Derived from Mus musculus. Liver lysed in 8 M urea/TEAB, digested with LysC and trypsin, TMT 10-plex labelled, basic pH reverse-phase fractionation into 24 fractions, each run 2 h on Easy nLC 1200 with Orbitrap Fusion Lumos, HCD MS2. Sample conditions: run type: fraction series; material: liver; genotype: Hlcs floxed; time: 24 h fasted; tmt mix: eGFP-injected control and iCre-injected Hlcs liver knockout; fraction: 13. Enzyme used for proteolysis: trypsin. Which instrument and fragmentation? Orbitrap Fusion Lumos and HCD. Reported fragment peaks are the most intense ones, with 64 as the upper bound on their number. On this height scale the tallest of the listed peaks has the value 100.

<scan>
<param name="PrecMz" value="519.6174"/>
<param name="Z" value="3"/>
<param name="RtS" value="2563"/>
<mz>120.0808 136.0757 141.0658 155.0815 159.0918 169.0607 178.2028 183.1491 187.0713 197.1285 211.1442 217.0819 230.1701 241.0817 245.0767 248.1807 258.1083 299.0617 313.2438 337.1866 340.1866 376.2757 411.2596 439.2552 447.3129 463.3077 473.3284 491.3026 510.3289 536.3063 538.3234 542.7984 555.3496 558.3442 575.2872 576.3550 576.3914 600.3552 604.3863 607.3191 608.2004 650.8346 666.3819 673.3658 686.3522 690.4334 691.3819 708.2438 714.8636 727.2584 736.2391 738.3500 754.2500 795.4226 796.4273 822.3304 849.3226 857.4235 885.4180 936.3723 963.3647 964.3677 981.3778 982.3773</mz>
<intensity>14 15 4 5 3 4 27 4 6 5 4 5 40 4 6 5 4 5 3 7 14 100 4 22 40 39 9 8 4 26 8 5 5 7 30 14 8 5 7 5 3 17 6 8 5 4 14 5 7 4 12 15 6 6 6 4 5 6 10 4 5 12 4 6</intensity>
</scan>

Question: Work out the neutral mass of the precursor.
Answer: That works out to 1555.830 Da: (m/z − 1.00728) × 3.

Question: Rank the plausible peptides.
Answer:
#1 VPLEVQEADEAK[TMT6plex], secure, 99%

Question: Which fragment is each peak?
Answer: 376.2757 y1; 447.3129 y2; 576.3550 y3; 691.3819 y4; 197.1285 b2; 439.2552 b4; 538.3234 b5; 666.3819 b6; 795.4226 b7; 558.3442 y3-H2O; 673.3658 y4-H2O; 337.1866 y4-H2O++; 411.2596 a4; 510.3289 a5; 340.1866 int(PLE); 230.1701 whole tag

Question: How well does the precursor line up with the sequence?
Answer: Error +0.5 ppm vs. calculated m/z 519.6172.

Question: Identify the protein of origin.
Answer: Valine--tRNA ligase (Vars1, Q9Z1Q9), residues 1230 to 1241.

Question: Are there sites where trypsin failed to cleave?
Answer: Zero.